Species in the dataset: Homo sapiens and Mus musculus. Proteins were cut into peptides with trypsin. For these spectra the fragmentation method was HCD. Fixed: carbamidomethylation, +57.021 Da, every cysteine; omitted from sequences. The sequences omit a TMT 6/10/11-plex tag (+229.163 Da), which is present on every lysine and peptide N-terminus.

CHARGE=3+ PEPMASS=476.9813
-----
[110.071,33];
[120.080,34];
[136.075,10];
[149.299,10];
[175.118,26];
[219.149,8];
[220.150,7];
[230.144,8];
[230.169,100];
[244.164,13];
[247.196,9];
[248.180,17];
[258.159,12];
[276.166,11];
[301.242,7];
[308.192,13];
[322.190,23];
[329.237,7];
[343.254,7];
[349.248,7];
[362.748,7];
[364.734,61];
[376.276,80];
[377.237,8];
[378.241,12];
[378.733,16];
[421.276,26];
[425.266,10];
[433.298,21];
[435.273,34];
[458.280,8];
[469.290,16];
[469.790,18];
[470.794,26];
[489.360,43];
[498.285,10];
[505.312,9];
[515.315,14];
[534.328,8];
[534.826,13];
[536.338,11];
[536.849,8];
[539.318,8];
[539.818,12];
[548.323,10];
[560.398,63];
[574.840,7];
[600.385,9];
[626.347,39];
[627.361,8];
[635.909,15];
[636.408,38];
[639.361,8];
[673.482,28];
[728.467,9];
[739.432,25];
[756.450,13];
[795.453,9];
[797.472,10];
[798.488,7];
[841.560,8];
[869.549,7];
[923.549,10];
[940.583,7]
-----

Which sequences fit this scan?
REQLLALK
Est. probability: 99%

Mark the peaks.
230.169 tag ion, 258.159 b2++, 322.190 b3++, 376.276 y1, 378.733 b4++, 435.273 b5++, 470.794 b6++, 489.360 y2, 498.285 b2-NH3, 515.315 b2, 560.398 y3, 626.347 b3-NH3, 673.482 y4, 728.467 a4, 739.432 b4-NH3, 756.450 b4, 869.549 b5, 923.549 b6-NH3, 940.583 b6